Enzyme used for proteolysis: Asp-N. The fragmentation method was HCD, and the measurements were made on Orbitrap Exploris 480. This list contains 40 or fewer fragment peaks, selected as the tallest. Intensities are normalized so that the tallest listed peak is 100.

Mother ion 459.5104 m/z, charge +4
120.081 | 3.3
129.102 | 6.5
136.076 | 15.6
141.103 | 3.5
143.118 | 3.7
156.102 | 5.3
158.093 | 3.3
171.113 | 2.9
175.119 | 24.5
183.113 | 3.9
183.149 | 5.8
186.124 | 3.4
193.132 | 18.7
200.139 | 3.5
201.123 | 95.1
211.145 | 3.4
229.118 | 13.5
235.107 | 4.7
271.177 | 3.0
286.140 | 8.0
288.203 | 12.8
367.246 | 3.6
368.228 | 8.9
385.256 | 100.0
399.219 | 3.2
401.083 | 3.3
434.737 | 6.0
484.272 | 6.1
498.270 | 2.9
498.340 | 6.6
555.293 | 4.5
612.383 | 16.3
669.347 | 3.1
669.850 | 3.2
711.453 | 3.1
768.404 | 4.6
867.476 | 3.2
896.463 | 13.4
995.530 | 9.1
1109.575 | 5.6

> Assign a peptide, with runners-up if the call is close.
DIGAGKGKYYAVNIPLR
Estimated confidence: confident
Could also be: none in contention

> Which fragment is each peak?
| m/z | ion |
|---|---|
| 175.119 | y1 +R |
| 288.203 | y2 +L |
| 385.256 | y3 +P |
| 193.132 | y3 2+ |
| 498.340 | y4 +I |
| 612.383 | y5 +N |
| 711.453 | y6 +V |
| 229.118 | b2 +DI |
| 286.140 | b3 +G |
| 669.347 | b13 2+ |
| 158.093 | y1-NH3 |
| 271.177 | y2-NH3 |
| 367.246 | y3-H2O |
| 368.228 | y3-NH3 |
| 201.123 | a2 |
| 143.118 | int. IG-CO |
| 171.113 | int. IG |
| 183.149 | int. IP-CO |
| 186.124 | int. GK |
| 211.145 | int. IP |
| 235.107 | int. YA |
| 136.076 | immonium Y |
| 669.850 | b13 2+ isotope |

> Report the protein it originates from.
Histone deacetylase (LOC113496752, A0A7E5VU84), residues 214 to 230; number of other genes with the same peptide: 1.

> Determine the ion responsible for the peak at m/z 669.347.
Ion: b13 2+. m/z: 669.347. Corresponds to the first 13 residues (DIGAGKGKYYAVN), charge 2+.

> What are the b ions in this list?
b2, b3 and b13.

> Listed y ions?
y1, y2, y3, y4, y5 and y6.